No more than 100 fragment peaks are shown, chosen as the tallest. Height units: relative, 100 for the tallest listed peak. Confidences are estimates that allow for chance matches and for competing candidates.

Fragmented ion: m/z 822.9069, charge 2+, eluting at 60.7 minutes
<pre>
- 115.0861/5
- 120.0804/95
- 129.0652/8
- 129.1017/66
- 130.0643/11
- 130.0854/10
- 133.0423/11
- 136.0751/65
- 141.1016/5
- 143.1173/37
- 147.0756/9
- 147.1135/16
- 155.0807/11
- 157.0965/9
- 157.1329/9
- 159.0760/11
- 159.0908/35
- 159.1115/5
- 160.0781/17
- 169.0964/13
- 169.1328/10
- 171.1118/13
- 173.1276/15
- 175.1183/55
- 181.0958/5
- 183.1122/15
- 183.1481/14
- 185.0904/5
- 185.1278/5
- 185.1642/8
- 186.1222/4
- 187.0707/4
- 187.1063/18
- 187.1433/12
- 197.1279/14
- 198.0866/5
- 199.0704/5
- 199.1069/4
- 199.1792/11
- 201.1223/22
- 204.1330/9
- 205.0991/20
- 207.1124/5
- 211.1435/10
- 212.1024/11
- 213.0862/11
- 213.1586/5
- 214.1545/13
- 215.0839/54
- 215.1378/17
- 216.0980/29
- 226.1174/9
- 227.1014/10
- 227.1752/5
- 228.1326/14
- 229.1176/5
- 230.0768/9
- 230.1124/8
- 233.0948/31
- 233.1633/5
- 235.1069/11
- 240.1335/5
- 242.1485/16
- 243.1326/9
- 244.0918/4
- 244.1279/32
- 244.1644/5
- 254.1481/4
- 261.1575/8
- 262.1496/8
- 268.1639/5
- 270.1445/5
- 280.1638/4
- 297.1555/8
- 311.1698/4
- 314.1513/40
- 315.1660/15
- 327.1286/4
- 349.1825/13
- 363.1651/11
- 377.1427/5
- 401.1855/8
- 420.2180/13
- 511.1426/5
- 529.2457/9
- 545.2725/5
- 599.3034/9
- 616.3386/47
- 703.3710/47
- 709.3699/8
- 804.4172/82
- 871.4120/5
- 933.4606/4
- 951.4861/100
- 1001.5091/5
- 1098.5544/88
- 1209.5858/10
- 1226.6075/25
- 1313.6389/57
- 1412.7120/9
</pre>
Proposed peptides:
* MTVSQFFTSPVASSR (confident, 99%)
Mods: none
Chemical formula: C72H113N19O23S
Precursor error: +0.9 ppm
Bond coverage: 12 of 14
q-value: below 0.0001
Protein match: AAA+ ATPase domain-containing protein (PHATRDRAFT_44478, B7FU93)
Taxon: Phaeodactylum tricornutum
Measured neutral mass: 1643.799 Da
Residues the ladder does not order: M1-T2, P10-V11
Interpreted peaks: y1 175.1183; y2 262.1496; y3 349.1825; y4 420.2180; y6 616.3386; y7 703.3710; y8 804.4172; y9 951.4861; y10 1098.5544; y11 1226.6075; y12 1313.6389; y13 1412.7120; b2 233.0948; y11-17 1209.5858; b2-18 215.0839; b3-18 314.1513; b4-18 401.1855; b5-18 529.2457; a2 205.0991; internal VA-28 143.1173; internal SP-28 157.0965; internal AS 159.0760; internal VS-28 159.1115; internal VS-18 169.0964; internal PV-28 169.1328; internal VA 171.1118; internal TV-28 173.1276; internal TV-18 183.1122; internal SP 185.0904; internal VS 187.1063; internal PV 197.1279; internal SQ-18 198.0866; internal TV 201.1223; internal SQ 216.0980; internal PVA 268.1639; internal VSQ-18 297.1555; internal VSQ 315.1660; internal SQF 363.1651; F immonium 120.0804

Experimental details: Organism(s): Phaeodactylum tricornutum. Sample details: material: cells. Cleavage enzyme: trypsin. Instrument for these spectra: Q Exactive Plus.